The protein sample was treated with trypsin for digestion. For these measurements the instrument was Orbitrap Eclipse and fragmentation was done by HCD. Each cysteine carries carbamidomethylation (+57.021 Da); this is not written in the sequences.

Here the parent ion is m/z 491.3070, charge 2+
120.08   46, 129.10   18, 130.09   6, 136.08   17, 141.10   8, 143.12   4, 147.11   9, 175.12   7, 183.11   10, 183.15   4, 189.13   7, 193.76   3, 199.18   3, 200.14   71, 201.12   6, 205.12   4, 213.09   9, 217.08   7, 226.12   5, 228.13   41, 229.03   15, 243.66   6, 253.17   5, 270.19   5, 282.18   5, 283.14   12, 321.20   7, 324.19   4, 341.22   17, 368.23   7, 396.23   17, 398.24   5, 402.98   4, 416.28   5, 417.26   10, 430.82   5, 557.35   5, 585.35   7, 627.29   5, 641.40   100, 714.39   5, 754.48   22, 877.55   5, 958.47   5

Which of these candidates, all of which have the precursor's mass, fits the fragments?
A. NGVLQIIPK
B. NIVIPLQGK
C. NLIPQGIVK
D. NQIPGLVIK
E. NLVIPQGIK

Best fit: C
Series b and y, matched ions: 1 for A, 3 for B, 7 for C, 1 for D and 3 for E.

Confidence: secure
Ions assigned: 129.10 y1-H2O | 130.09 y1-NH3 | 147.11 y1 | 200.14 a2 | 226.12 int(PQ) | 228.13 b2 | 283.14 int(PQG) | 321.20 y6 2+ | 324.19 b3-NH3 | 341.22 b3 | 396.23 int(IPQG) | 398.24 int(QGIV) | 416.28 y4 | 641.40 y6 | 754.48 y7